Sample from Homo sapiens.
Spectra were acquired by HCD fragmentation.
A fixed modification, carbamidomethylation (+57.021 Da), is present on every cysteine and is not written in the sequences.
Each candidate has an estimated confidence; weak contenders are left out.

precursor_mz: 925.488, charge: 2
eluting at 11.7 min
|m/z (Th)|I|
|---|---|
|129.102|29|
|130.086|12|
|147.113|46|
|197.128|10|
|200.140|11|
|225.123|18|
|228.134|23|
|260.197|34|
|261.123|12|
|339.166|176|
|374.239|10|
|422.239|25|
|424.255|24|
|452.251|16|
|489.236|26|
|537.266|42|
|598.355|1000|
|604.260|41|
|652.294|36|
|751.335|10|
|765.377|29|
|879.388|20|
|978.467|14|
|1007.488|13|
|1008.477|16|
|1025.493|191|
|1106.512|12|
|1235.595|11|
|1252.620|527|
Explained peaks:
147.113 y1 +K
422.239 y3 +FQ
537.266 y4 +D
652.294 y5 +D
765.377 y6 +L
1025.493 y8 +PY
1252.620 y10 +VQ
598.355 b5
129.102 y1-18
130.086 y1-17
1007.488 y8-18
1235.595 y10-17
452.251 b4-18
200.140 int(KA)
228.134 int(VQ)
261.123 int(PY)
489.236 int(PYLD)
604.260 int(PYLDD)
Possible identities:
1. [+42.0106]-EVKAKVQPYLDDFQK 0.99
Intensity explained: 86%; From protein: Apolipoprotein A-I (APOA1, P02647)